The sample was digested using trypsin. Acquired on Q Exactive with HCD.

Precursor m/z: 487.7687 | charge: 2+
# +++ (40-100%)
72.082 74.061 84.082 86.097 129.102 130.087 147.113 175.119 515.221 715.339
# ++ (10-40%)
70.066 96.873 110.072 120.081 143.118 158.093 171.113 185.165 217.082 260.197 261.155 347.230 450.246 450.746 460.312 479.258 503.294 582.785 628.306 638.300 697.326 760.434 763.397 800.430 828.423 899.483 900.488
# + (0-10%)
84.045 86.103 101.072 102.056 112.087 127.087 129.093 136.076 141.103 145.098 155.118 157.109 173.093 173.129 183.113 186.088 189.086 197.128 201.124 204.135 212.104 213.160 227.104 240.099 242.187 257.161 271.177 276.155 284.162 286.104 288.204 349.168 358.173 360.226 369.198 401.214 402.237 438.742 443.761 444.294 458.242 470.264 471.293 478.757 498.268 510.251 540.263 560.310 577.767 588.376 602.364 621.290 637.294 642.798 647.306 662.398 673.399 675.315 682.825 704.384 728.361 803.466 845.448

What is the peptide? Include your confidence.
RNEDISLK
Confidence: 98%

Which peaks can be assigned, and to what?
immonium E-H2O = 84.05; immonium K-NH3 = 84.08; immonium L/I = 86.10; immonium E = 102.06; immonium R-NH3 = 112.09; y1-H2O+ = 129.10; y1-NH3+ = 130.09; y1+ = 147.11; y2-H2O+ = 242.19; y2+ = 260.20; y3+ = 347.23; b6-H2O++ = 349.17; b6++ = 358.17; y4+ = 460.31; p-NH3++ = 479.26; b4+ = 515.22; b5+ = 628.31; b6-H2O+ = 697.33; y6+ = 704.38; b6+ = 715.34; a7+ = 800.43; b7+ = 828.42

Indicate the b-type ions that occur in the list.
b4, b5, b6 and b7.

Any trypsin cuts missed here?
The chain stayed uncut after R1, which makes 1.